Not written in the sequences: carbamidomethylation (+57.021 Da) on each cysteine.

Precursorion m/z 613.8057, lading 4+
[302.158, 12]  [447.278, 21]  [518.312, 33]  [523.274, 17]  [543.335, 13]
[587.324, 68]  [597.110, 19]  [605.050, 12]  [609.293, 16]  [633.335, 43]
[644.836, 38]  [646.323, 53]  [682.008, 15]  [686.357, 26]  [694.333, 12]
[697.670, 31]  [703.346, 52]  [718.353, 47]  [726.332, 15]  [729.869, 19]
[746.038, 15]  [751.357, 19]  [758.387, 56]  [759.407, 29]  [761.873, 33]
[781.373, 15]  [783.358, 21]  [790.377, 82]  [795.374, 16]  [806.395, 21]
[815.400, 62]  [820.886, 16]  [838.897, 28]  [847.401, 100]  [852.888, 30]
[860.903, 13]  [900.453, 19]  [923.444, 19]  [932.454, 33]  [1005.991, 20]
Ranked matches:
  TDKPFGINGSM[Oxidation]DLRDGVDASGRK, probability 0.99
Formula: C101H166N32O37S
Theoretical neutral mass: 2451.1812 Da
Mass error: +5.1 ppm
Intensity explained: 77%
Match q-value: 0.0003
Measured neutral mass: 2451.194 Da
Peaks accounted for:
[302.158, 12][y9+++]  [447.278, 21][unknown]  [518.312, 33][y5]  [523.274, 17][unknown]  [543.335, 13][unknown]
[587.324, 68][y11++]  [597.110, 19][unknown]  [605.050, 12][unknown]  [609.293, 16][precursor-H2O++++]  [633.335, 43][y6]
[644.836, 38][y12++]  [646.323, 53][b6]  [682.008, 15][unknown]  [686.357, 26][y13-CH4SO++]  [694.333, 12][unknown]
[697.670, 31][unknown]  [703.346, 52][y20+++]  [718.353, 47][y13++]  [726.332, 15][unknown]  [729.869, 19][y14-CH4SO++]
[746.038, 15][y21+++]  [751.357, 19][unknown]  [758.387, 56][y15-CH4SO++]  [759.407, 29][b7]  [761.873, 33][y14++]
[781.373, 15][y15-H2O++]  [783.358, 21][unknown]  [790.377, 82][y15++]  [795.374, 16][unknown]  [806.395, 21][unknown]
[815.400, 62][y16-CH4SO++]  [820.886, 16][unknown]  [838.897, 28][y16-NH3++]  [847.401, 100][y16++]  [852.888, 30][unknown]
[860.903, 13][b16++]  [900.453, 19][y18-CH4SO++]  [923.444, 19][y18-H2O++]  [932.454, 33][y18++]  [1005.991, 20][y19++]

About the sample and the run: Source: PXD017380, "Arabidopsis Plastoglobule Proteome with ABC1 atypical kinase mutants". Source organism: Arabidopsis thaliana. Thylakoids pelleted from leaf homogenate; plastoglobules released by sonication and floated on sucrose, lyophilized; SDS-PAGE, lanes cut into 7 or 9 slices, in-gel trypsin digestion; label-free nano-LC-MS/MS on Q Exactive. The sample: strain: Col-0; time: 2.5 weeks growth; medium: soil, 16 hour photoperiod. The protease used was trypsin. The experiment used Q Exactive as its mass spectrometer.